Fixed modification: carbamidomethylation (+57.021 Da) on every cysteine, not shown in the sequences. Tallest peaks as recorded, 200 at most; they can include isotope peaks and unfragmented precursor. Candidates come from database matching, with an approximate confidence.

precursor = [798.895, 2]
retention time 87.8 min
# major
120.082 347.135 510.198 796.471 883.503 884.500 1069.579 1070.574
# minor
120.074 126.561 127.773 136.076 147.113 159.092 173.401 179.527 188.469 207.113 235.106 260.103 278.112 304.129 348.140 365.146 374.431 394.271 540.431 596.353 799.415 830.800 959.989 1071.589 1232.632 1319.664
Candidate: (+43.01)-SFSYWSSLAQHLK
Match confidence: 99%
Chemical formula: C74H105N19O21 | Theoretical neutral mass: 1595.7732 Da | Explained intensity: 87% | From protein: Zinc finger protein 184 (ZNF184, Q99676) | Location: 454-466 | Measured neutral mass: 1595.775 Da | Order not shown by the fragments: S1-F2, S7-L8, A9-L12
Peak annotations:
mz,ion
120.08,F immonium
136.08,Y immonium
147.11,y1
159.09,W immonium
207.11,FS-CO internal
235.11,FS internal
260.10,b2-H2O
278.11,b2
347.14,b3-H2O
348.14,b3-H2O+i
365.15,b3
510.20,b4-H2O
596.35,y5
796.47,y7
883.50,y8
884.50,y8+i
1069.58,y9
1070.57,y9+i
1232.63,y10
1319.66,y11

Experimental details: Organism(s): Homo sapiens. Experimental condition: strain: U2OS; extract: His10-SUMO-2 conjugate purification (denaturing). Digestion: trypsin. Fragmented using HCD.